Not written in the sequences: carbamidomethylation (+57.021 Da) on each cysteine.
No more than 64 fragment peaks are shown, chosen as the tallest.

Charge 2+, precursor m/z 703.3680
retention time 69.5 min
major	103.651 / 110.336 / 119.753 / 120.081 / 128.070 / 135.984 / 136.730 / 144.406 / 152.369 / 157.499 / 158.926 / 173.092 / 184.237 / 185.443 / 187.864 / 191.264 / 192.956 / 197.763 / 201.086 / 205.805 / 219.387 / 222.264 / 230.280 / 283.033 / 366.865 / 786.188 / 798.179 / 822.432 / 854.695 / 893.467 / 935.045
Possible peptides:
- AEAQLAYELQAAK | 0.90
Calculated monoisotopic mass: 1404.7249 Da | Precursor mass error: -2.5 ppm | Intensity explained: 17% | Cleavages seen: 3 of 12 | Species: Sparus aurata | Precursor neutral mass: 1404.721 Da
Fragment assignments: 173.092 a2 | 201.086 b2 | 822.432 y7 | 893.467 y8

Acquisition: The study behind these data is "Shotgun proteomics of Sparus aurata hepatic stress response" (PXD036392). In terms of species, the sample is from Sparus aurata. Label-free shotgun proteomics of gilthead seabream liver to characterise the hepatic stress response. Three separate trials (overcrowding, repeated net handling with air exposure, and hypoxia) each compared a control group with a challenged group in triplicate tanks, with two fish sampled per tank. Conditions of this sample: material: liver; trial: hypoxia; time: 48 h. The protein sample was treated with trypsin for digestion. The instrument was Q Exactive.